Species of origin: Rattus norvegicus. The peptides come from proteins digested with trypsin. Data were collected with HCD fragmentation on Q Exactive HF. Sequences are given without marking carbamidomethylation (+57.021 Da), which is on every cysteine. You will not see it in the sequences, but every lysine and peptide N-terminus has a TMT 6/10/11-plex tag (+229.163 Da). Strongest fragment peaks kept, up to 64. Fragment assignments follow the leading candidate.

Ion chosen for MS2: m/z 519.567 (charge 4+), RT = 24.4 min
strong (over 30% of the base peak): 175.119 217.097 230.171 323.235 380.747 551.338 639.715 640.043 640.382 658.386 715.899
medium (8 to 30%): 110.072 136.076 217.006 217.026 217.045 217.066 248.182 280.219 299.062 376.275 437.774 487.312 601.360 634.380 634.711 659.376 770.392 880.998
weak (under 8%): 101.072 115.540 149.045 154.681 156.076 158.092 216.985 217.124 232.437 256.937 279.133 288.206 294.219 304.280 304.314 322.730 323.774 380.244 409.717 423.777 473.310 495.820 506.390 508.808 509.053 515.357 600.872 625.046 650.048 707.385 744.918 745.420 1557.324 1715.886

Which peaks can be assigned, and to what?
175.119: y1
323.235: y3++
380.747: y4++
601.360: y8++
744.918: y11++
294.219: b1++
322.730: b2++
437.774: b4++
487.312: b5++
551.338: b6++
600.872: b7++
658.386: b8++
715.899: b9++
634.380: b11+++
158.092: y1-NH3
515.357: y2-NH3
707.385: b9-NH3++
101.072: imm(Q)
230.171: intact tag
634.711: b11+++ isotope
745.420: y11++ isotope

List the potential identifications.
KGTEVQVDDIKR
Estimated probability: 99%
Also possible: none in contention

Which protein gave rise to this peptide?
RuvB-like helicase (Ruvbl2, A0A8I6AAZ0), residues 414 to 425.

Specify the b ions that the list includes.
b1, b2, b4, b5, b6, b7, b8, b9 and b11.

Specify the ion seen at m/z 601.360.
That peak, m/z 601.360, is y8++: the last 8 residues (VQVDDIKR), charge 2+.